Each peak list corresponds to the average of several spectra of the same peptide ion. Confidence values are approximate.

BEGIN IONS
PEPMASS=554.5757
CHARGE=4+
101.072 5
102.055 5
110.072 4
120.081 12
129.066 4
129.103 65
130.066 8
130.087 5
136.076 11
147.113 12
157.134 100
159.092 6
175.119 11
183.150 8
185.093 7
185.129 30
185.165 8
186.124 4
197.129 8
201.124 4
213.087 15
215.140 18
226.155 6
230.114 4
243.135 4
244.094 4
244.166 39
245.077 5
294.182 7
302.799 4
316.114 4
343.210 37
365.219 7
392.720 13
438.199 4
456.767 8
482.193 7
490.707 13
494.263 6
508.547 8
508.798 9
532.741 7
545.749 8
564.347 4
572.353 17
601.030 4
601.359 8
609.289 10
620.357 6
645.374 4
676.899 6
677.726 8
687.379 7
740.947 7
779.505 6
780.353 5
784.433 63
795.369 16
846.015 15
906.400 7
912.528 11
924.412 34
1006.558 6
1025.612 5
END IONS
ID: ALPDQPIKLDVIKPDGQVLR
Probability correct: 0.99
PTMs: none | Elemental formula: C100H171N27O29 | Calculated monoisotopic mass: 2214.2736 Da | Matched intensity: 42% | Residues whose order the peaks leave open: A1-L2, D4-Q5, P6-I7, D10-V11, G16-L19
Annotation: 101.072 (Q immonium); 157.134 (a2); 175.119 (y1); 185.129 (b2); 392.720 (y7²⁺); 438.199 (int PDQP); 456.767 (y8²⁺); 508.547 (y18⁴⁺); 508.798 (y18⁴⁺ M+1); 564.347 (y15³⁺); 572.353 (y5); 620.357 (y11²⁺); 645.374 (y17³⁺); 676.899 (y12²⁺); 677.726 (y18³⁺); 687.379 (y6); 740.947 (y13²⁺); 784.433 (y7); 846.015 (y15²⁺); 912.528 (y8); 1025.612 (y9)

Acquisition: The sample derives from Escherichia coli. Spectra were acquired by HCD fragmentation.